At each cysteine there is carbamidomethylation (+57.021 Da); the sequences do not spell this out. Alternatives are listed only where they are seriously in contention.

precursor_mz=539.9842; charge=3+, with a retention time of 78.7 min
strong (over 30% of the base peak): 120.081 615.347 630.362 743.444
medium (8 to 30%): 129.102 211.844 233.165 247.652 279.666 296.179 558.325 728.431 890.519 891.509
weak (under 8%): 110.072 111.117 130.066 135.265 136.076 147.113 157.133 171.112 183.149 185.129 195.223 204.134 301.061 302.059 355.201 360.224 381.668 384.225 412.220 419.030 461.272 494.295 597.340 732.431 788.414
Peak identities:
| m/z | ion |
|---|---|
| 120.081 | Imm-F |
| 129.102 | y1-H2O |
| 147.113 | y1 |
| 171.112 | IG internal |
| 204.134 | y2 |
| 279.666 | y6^2+ |
| 360.224 | y4 |
| 412.220 | PTGVG internal |
| 461.272 | y5 |
| 558.325 | y6 |
| 597.340 | y7-H2O |
| 615.347 | y7 |
| 630.362 | b6 |
| 728.431 | y8 |
| 743.444 | b7 |
| 890.519 | b8 |
Match: KPIGSFIFLGPTGVGK (99%)
Mods: none
Calculated mass: 1616.9290 Da
Mass error: +1.1 ppm
Share of listed intensity explained: 68%
Backbone bonds with an ion: 9 of 15
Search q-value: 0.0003
Organism: Clostridioides difficile
Stretches of unproven order: K1-F6, G13-V14

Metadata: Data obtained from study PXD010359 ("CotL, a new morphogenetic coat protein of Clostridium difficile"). Organism: Clostridioides difficile 630. Recorded for this sample: strain: 630; material: spores; extract: total spore proteins, urea 8 M. The protease used was trypsin. These are HCD spectra acquired on Q Exactive HF.